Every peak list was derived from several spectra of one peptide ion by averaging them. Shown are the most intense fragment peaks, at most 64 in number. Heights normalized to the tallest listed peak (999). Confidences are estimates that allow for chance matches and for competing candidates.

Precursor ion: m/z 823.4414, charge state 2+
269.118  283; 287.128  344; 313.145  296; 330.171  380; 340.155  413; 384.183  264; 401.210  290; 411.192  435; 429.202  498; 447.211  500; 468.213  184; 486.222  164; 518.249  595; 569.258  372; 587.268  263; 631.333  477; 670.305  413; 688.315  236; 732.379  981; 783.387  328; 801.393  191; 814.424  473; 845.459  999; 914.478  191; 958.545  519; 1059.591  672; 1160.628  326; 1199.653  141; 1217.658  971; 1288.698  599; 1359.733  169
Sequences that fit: {"AGSAAAGTTIITLAGENK": "very strong, 99%"}
Calculated mass: 1644.8683 Da | Explained intensity: 93% | Bond coverage: 11 of 17 | Residues the ladder does not order: A1-A4, G15-K18
Marked peaks: 845.459 is y_8, 732.379 is y_7, 1217.658 is y_12, 1059.591 is y_10, 1288.698 is y_13, 518.249 is y_5, 958.545 is y_9, 447.211 is y_4, 429.202 is b_6, 631.333 is y_6, 814.424 is prec-H2O++, 411.192 is b_6-H2O, 340.155 is b_5-H2O, 670.305 is b_9-H2O, 569.258 is b_8-H2O, 287.128 is b_4, 783.387 is b_10-H2O, 1160.628 is y_11, 401.210 is a_6, 269.118 is b_4-H2O, 587.268 is b_8, 688.315 is b_9, 801.393 is b_10, 914.478 is b_11, 468.213 is b_7-H2O, 1359.733 is y_14, 486.222 is b_7, 1199.653 is b_14

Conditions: The sample was prepared from Zea mays. Fragmentation technique: CID.